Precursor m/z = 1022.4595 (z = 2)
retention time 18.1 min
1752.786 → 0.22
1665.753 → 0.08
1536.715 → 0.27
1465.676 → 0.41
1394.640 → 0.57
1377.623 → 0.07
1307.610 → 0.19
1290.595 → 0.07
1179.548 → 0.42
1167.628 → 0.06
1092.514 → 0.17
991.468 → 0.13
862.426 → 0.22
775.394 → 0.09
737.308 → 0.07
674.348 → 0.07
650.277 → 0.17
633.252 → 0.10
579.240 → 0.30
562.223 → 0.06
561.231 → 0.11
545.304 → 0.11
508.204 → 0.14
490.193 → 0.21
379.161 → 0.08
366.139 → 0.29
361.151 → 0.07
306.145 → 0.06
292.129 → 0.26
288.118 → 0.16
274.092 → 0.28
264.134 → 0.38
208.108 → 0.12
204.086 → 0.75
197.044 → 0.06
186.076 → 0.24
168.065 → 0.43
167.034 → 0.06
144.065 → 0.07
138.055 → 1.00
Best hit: (cam)-SFSEAASQSTESTERQEL
Assignment confidence: 50%
Next best: none found
Measured neutral mass: 2042.904 Da
Ion assignments:
264.134	a2
288.118	int SEA
292.129	b2
361.151	b3-H2O
379.161	b3
490.193	b4-H2O
508.204	b4
545.304	y4
561.231	b5-H2O
579.240	b5
650.277	b6
674.348	y5
737.308	b7
775.394	y6
862.426	y7
991.468	y8
1092.514	y9
1179.548	y10
1307.610	y11
1377.623	y12-NH3
1394.640	y12
1465.676	y13
1536.715	y14
1665.753	y15
1752.786	y16

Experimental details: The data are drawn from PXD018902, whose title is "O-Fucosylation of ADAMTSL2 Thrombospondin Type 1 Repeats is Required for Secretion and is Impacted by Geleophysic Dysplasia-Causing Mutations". The analysed material came from Mus musculus. Experimental condition: strain: HEK293T (expression host); material: purified recombinant ADAMTSL2-Myc-6xHis protein. Proteolysis was carried out with chymotrypsin. Acquisition: HCD on Q Exactive.